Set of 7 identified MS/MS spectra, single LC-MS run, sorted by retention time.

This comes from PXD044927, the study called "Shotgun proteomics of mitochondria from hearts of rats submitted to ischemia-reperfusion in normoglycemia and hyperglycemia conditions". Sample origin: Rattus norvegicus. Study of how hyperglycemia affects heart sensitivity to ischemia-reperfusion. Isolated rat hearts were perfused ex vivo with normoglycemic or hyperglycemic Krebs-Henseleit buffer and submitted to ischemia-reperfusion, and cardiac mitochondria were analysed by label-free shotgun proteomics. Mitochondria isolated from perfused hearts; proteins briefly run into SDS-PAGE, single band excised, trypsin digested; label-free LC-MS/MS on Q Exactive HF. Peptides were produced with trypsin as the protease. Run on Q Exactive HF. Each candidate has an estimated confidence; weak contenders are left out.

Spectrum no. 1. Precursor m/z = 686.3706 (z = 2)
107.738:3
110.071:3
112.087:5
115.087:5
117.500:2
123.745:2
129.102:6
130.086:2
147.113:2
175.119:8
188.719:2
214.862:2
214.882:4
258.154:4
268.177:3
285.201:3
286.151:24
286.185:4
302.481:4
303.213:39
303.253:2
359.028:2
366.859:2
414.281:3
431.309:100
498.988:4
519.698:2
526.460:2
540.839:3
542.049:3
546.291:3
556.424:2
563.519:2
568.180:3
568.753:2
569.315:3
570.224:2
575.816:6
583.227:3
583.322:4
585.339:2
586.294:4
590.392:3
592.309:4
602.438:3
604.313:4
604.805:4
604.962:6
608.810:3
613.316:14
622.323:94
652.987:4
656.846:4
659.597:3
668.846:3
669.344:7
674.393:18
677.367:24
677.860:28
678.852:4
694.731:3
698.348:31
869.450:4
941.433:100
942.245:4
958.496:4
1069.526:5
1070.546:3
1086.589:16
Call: [Acetyl]-SRPLSDQDKRK
Confidence in the match: firm, 99%
Interpreted peaks: 112.087 [R-NH3 immonium], 129.102 [y1-H2O], 130.086 [y1-NH3], 147.113 [y1], 258.154 [a2], 285.201 [y2-H2O], 286.151 [b2], 286.185 [y2-NH3], 303.213 [y2], 414.281 [y3-NH3], 431.309 [y3], 583.322 [b5], 604.313 [b10-H2O(2+)], 604.805 [b10-NH3(2+)], 613.316 [b10(2+)], 674.393 [y5], 677.367 [prec-H2O(2+)], 677.860 [prec-NH3(2+)], 698.348 [b6], 941.433 [b8], 1069.526 [b9], 1086.589 [y9]

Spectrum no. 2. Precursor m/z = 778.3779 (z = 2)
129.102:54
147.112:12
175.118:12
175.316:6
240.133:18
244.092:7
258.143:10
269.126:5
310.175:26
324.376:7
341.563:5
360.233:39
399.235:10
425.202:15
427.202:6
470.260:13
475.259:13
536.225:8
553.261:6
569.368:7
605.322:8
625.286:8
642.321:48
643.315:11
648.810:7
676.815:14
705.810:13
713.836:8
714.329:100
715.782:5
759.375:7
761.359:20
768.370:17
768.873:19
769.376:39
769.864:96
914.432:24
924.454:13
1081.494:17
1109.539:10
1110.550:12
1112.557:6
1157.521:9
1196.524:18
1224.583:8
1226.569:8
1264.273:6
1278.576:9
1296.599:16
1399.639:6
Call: RIEQDYFEDRGK
Confidence in the match: firm, 99%
Interpreted peaks: 129.102 [y1-H2O], 147.112 [y1], 244.092 [internal QD], 360.233 [y3], 399.235 [b3], 475.259 [y4], 625.286 [b5-NH3], 642.321 [b5], 676.815 [b10(2+)], 769.376 [prec-H2O(2+)], 769.864 [prec-NH3(2+)], 914.432 [y7], 1081.494 [b8], 1157.521 [y9], 1196.524 [b9], 1399.639 [y11]

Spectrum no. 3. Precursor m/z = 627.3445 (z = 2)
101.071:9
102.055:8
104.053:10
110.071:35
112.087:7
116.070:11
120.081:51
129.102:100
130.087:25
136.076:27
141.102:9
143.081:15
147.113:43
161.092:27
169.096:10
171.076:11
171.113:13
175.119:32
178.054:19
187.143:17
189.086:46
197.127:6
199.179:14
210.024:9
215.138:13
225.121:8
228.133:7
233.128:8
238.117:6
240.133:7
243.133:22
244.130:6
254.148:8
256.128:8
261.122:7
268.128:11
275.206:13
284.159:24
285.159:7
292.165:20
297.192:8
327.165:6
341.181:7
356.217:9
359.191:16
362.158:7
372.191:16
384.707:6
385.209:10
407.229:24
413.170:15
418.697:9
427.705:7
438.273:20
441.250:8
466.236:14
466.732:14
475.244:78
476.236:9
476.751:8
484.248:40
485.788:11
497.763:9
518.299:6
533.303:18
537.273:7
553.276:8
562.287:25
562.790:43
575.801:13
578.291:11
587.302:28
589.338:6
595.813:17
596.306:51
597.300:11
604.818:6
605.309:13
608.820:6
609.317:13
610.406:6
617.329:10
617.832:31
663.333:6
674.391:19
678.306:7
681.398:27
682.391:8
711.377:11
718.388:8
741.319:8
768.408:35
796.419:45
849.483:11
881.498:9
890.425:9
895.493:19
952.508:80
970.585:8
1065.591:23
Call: STIGVDGSVYKK
Confidence in the match: good, 90%
Interpreted peaks: 129.102 [y1-H2O], 130.087 [y1-NH3], 136.076 [Y immonium], 147.113 [y1], 161.092 [a2], 171.076 [b2-H2O], 189.086 [b2], 244.130 [internal GSV], 275.206 [y2], 284.159 [b3-H2O], 341.181 [b4-H2O], 359.191 [b4], 385.209 [internal IGVD], 438.273 [y3], 476.751 [y9(2+)], 533.303 [y10(2+)], 681.398 [y6], 796.419 [y7], 895.493 [y8], 952.508 [y9], 1065.591 [y10]

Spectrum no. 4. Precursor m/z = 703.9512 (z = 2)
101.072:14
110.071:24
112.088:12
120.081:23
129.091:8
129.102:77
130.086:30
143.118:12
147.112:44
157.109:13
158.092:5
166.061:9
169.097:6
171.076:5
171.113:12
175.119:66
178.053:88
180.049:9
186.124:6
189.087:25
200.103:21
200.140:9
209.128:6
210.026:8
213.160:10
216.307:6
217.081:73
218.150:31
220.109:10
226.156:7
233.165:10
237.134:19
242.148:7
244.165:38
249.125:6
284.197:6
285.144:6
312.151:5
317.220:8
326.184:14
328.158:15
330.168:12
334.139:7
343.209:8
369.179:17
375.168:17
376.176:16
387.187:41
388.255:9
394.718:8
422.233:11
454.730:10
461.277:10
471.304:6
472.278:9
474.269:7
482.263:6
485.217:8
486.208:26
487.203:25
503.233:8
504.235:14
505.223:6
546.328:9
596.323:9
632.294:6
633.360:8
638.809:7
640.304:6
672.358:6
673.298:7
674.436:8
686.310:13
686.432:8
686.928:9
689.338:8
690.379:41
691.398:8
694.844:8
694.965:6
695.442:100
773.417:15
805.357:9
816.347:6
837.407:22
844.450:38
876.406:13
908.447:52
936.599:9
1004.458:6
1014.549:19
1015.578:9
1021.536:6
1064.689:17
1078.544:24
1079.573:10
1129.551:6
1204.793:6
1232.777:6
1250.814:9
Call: RLQVNILVKPAR
Confidence in the match: good, 90%
Interpreted peaks: 101.072 [Q immonium], 112.088 [R-NH3 immonium], 157.109 [y1-H2O], 158.092 [y1-NH3], 175.119 [y1], 326.184 [y3-NH3], 343.209 [y3], 471.304 [y4], 695.442 [prec-NH3(2+)], 936.599 [b8], 1064.689 [b9], 1204.793 [a11], 1232.777 [b11]
Probable co-eluting peptide: SEIGIAM[Oxidation]GSGTAVAK, charge 2, m/z 704.36; its peaks: 147.112 [y1], 217.081 [b2], 218.150 [y2], 317.220 [y3], 330.168 [b3], 387.187 [b4], 388.255 [y4], 546.328 [y6], 633.360 [y7], 690.379 [y8], 908.447 [y10], 1021.536 [y11]

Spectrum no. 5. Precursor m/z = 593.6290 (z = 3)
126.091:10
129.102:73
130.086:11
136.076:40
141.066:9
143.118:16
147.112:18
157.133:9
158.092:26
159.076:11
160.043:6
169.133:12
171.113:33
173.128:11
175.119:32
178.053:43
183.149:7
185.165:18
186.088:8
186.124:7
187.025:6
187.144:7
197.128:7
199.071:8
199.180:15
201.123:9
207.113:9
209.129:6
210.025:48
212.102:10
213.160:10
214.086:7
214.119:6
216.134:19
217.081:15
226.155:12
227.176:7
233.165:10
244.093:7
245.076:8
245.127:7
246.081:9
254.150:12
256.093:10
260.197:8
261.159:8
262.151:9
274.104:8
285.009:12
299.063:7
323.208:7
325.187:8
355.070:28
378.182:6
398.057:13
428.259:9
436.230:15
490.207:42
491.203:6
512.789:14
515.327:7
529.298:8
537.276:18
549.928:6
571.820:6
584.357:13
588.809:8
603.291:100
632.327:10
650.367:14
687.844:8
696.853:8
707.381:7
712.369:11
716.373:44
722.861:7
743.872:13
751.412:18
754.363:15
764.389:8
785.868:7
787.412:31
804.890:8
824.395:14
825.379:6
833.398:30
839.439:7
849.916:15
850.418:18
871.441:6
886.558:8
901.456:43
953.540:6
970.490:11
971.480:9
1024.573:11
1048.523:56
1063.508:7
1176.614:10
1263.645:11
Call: LGTDESKFNAILC[Nethylmaleimide]SR
Confidence in the match: firm, 99%
Interpreted peaks: 143.118 [a2], 158.092 [y1-NH3], 171.113 [b2], 175.119 [y1], 245.127 [y2-NH3], 254.150 [b3-H2O], 256.093 [internal GTD-H2O], 262.151 [y2], 274.104 [internal GTD], 490.207 [y3], 603.291 [y4], 632.327 [y10(2+)], 687.844 [y11-H2O(2+)], 696.853 [y11(2+)], 716.373 [y5], 754.363 [y12(2+)], 787.412 [y6], 804.890 [y13(2+)], 824.395 [y14-H2O(2+)], 833.398 [y14(2+)], 901.456 [y7], 1048.523 [y8], 1063.508 [b10], 1176.614 [y9], 1263.645 [y10]

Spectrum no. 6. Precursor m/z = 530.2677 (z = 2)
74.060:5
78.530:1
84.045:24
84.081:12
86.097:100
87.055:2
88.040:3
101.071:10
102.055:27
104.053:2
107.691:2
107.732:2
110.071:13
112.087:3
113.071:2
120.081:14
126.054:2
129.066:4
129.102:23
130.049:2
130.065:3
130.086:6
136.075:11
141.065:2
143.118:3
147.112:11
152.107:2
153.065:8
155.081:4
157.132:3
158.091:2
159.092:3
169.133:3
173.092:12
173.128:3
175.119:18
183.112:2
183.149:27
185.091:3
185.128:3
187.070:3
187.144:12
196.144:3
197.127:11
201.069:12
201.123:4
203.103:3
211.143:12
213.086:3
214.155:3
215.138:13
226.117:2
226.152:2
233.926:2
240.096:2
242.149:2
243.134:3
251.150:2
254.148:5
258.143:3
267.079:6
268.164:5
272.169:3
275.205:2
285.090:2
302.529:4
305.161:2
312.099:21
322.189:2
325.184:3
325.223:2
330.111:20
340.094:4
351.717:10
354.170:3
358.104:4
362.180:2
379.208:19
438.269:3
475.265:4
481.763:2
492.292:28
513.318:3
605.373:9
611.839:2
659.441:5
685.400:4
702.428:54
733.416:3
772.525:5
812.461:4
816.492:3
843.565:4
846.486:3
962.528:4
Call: EC[Nethylmaleimide]PIIGFR
Confidence in the match: firm, 99%
Interpreted peaks: 84.045 [E-H2O immonium], 86.097 [L/I immonium], 102.055 [a1], 112.087 [R-NH3 immonium], 120.081 [F immonium], 158.091 [y1-NH3], 175.119 [y1], 183.149 [internal PI-CO], 211.143 [internal PI], 305.161 [y2-NH3], 322.189 [y2], 330.111 [a2], 340.094 [b2-H2O], 351.717 [y6(2+)], 358.104 [b2], 362.180 [y3-NH3], 379.208 [y3], 475.265 [y4-NH3], 492.292 [y4], 605.373 [y5], 685.400 [y6-NH3], 702.428 [y6]

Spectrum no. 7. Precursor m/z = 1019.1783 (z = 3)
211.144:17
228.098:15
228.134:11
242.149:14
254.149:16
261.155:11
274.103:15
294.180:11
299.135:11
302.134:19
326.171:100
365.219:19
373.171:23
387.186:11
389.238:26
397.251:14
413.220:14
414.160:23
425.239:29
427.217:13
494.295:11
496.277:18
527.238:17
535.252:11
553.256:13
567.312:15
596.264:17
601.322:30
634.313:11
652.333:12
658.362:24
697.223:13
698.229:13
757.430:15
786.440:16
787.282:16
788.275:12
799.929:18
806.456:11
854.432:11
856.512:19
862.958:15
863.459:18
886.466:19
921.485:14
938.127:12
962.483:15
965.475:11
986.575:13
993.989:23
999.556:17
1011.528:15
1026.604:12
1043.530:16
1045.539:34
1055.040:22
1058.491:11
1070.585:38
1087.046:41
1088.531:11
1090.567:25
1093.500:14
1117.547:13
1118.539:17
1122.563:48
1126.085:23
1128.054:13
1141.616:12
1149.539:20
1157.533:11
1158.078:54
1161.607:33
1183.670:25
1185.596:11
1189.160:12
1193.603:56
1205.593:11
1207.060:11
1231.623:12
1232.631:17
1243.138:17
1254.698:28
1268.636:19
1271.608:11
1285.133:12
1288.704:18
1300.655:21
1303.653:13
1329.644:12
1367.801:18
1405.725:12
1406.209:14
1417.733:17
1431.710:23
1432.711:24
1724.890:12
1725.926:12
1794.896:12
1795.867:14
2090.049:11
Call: GSTPLDVAAASVM[Oxidation]DNNELALALREPDLEK
Confidence in the match: firm, 99%
Interpreted peaks: 228.098 [b3-H2O], 242.149 [internal VAA], 326.171 [internal PLD], 389.238 [y3], 425.239 [internal PLDV], 427.217 [internal TPLD], 496.277 [internal PLDVA], 553.256 [b6-H2O], 567.312 [internal PLDVAA], 601.322 [y5], 652.333 [b7-H2O], 862.958 [y15(2+)], 863.459 [y15(2+)+i], 886.466 [y7], 993.989 [y17(2+)], 999.556 [y8], 1011.528 [y18-CH4SO(2+)], 1043.530 [y18(2+)], 1055.040 [y19-CH4SO(2+)], 1070.585 [y9], 1087.046 [y19(2+)], 1090.567 [y20-CH4SO(2+)], 1122.563 [y20(2+)], 1126.085 [y21-CH4SO(2+)], 1158.078 [y21(2+)], 1161.607 [y22-CH4SO(2+)], 1183.670 [y10], 1193.603 [y22(2+)], 1243.138 [y23(2+)], 1254.698 [y11], 1300.655 [y24(2+)], 1367.801 [y12], 1405.725 [y26(2+)], 1724.890 [y15]